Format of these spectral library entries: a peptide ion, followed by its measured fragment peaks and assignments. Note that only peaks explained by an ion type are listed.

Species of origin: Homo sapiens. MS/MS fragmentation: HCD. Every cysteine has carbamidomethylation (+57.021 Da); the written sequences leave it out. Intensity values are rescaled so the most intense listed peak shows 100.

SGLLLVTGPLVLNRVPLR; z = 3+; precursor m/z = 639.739
(145.060 4.5) "b2",(175.119 26.5) "y1",(185.164 6.7) "int. LV-28",(199.180 24.1) "int. LL-28"
(201.123 4.5) "int. VT",(211.143 4.6) "int. PL",(213.159 5.7) "int. LV",(227.175 34.1) "int. LL"
(230.149 4.0) "a3",(240.133 6.3) "b3-18",(258.144 63.6) "b3",(268.164 4.5) "int. GPL"
(284.196 3.3) "int. GLL",(326.243 11.1) "int. LLV",(343.233 13.4) "a4",(353.217 6.1) "b4-18"
(368.228 4.9) "y3-17",(371.228 26.8) "b4",(385.254 10.3) "y3",(456.317 8.5) "a5"
(466.301 4.1) "b5-18",(484.314 7.7) "b5",(588.880 14.4) "y10^2+",(617.391 53.3) "y11^2+"
(658.910 4.1) "y12-18^2+",(659.403 4.2) "y12-17^2+",(667.915 95.8) "y12^2+",(717.449 100.0) "b14^2+"
(737.442 8.8) "y6-17",(764.983 3.3) "y14-18^2+",(773.991 94.3) "y14^2+",(830.532 37.3) "y15^2+"
(850.524 20.7) "y7-17",(949.586 5.8) "y8-17",(1159.723 3.3) "y10-17"
Conf.: 99%